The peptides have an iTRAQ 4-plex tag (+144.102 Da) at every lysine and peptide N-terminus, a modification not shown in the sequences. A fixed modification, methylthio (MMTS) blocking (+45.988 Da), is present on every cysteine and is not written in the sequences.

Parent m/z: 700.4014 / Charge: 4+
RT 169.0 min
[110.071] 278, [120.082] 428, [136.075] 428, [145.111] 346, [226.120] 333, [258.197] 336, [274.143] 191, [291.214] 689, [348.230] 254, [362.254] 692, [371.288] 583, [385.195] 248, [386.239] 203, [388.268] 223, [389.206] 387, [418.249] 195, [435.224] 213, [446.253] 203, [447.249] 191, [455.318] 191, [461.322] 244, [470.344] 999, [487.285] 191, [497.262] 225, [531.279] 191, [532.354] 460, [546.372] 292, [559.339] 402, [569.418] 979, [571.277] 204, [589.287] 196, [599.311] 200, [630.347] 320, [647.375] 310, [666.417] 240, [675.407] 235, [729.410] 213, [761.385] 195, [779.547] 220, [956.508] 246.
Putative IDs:
#1 ILVVPLYPQYAAATTASTFDAVAK (90%)
PTMs: only the fixed ones; Chemical formula: C126[13C]6H208N28[15N]2O36; Bond coverage: 9 of 23; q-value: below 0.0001; Protein match: Ferrochelatase (hemH, B7J3S5); Location: 123-146; Protein's organism: Acidithiobacillus ferrooxidans; Precursor neutral mass: 2797.576 Da; Order not shown by the fragments: L2-V3, P5-L6, Y7-F19
Interpreted peaks:
291.214	y1
362.254	y2
461.322	y3
532.354	y4
647.375	y5
258.197	b1
470.344	b3
569.418	b4
779.547	b6
630.347	y5-NH3
226.120	int PQ
120.082	imm(F)
136.075	imm(Y)
145.111	cleaved tag

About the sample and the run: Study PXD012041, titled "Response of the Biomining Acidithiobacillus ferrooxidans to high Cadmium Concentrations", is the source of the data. Organism(s): Acidithiobacillus ferrooxidans ATCC 53993. Recorded for this sample: strain: ATCC 53993; material: cells; itraq mix: control (114), adapted to 100 mM CdSO4 (115), 60 min shock in 75 mM CdSO4 (116). The sample was digested using trypsin. Mass spectrometer used: TripleTOF 5600.